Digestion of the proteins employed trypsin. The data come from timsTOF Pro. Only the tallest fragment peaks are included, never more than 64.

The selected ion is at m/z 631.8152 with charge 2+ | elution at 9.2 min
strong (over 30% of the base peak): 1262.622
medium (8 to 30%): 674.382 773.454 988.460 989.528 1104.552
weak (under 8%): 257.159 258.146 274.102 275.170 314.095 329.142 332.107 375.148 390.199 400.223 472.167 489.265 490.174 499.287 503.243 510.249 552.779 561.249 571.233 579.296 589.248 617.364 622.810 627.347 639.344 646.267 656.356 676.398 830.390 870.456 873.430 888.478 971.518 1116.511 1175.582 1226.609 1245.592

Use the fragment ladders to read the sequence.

The neutral mass calculated from the precursor m/z 631.8152 and charge 2+ is 1261.616 Da.

For the y series, read from the C-terminus and start from water plus a proton (19.018):
y2 275.170: +256.152 = a gap (could be K + Q, in either order)
y3 390.199: +115.029 = D
y4 489.265: +99.066 = V
y5 617.364: +128.099 = K
y6 674.382: +57.018 = G
y7 773.454: +99.072 = V
y8 888.478: +115.024 = D
y9 989.528: +101.050 = T
y10 1104.552: +115.024 = D
y11 1175.582: +71.030 = A
MH+ minus the last y ion: 87.04 = S

b-ion series, N-terminus onward, starting at 1.007 (a proton):
b(n) 274.102: +273.095 = a gap (could be C(+57.02) + L/I, or S + W, in either order)
b(n) 375.148: +101.046 = T
b(n) 490.174: +115.026 = D
b(n) 589.248: +99.074 = V
b(n) 646.267: +57.019 = G
b(n) 873.430: +227.163 = a gap (could be K + V, in either order)
b(n) 988.460: +115.030 = D
b(n) 1116.511: +128.051 = Q
Going from the last b ion to the whole peptide (MH+ minus water): 128.10 = K

Peptide match SADTDVGKVDQK; calc. mass 1261.615 Da.

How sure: 0.99
Annotation:
257.159  y2-H2O
258.146  y2-NH3
274.102  b3
275.170  y2
314.095  internal-DTD-H2O
332.107  internal-DTD
375.148  b4
390.199  y3
472.167  b5-H2O
489.265  y4
490.174  b5
552.779  y10++
561.249  a6
571.233  b6-H2O
579.296  y11-H2O++
589.248  b6
617.364  y5
622.810  precursor-H2O++
646.267  b7
674.382  y6
773.454  y7
870.456  y8-H2O
873.430  b9
888.478  y8
971.518  y9-H2O
988.460  b10
989.528  y9
1104.552  y10
1116.511  b11
1175.582  y11
1262.622  precursor